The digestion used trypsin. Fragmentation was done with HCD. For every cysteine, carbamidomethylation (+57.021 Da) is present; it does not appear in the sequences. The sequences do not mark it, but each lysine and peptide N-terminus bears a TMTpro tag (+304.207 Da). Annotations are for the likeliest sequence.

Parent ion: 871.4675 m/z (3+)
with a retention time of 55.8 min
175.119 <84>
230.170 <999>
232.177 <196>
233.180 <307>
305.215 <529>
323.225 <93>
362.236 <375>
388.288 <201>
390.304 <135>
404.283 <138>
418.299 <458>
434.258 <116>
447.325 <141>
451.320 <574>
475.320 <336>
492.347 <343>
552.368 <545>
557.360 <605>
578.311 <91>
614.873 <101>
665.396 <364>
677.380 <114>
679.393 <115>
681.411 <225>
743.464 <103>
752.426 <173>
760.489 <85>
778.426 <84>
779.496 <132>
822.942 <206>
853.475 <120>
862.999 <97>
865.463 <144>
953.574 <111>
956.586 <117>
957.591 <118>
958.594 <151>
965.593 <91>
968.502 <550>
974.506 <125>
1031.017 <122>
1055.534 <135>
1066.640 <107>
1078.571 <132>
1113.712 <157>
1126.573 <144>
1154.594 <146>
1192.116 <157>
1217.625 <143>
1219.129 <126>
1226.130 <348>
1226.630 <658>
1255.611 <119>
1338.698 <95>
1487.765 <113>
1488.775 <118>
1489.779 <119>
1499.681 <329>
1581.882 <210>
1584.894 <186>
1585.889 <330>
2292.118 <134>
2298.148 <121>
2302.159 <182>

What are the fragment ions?
451.320 = y1 +K, 552.368 = y2 +T, 681.411 = y3 +E, 1113.712 = y4 +K, 557.360 = y4^2, 614.873 = y5^2 +D, 679.393 = y6^2 +E, 974.506 = y12^2, 362.236 = b1 +G, 475.320 = b2 +L, 665.396 = b3 +W[Trp->Kynurenin], 752.426 = b4 +S, 853.475 = b5 +T, 968.502 = b6 +D, 1055.534 = b7 +S, 1126.573 = b8 +A, 1255.611 = b9 +E, 1499.681 = b11 +ED, 1031.017 = b13^2 +KE, 447.325 = a2, 865.463 = prec-H2O^3, 677.380 = internal EDK, 778.426 = internal DKET, 305.215 = intact tag

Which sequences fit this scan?
1. GLW[Trp->Kynurenin]STDSAEEDKETK, high

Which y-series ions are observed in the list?
y1, y2, y3, y4, y5, y6 and y12.

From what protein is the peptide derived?
M-phase phosphoprotein 8 (MPHOSPH8, Q99549, Homo sapiens), residues 397 to 411.

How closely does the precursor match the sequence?
Theoretical m/z 871.4672; mass error +0.3 ppm.

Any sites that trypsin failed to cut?
1, located after K12.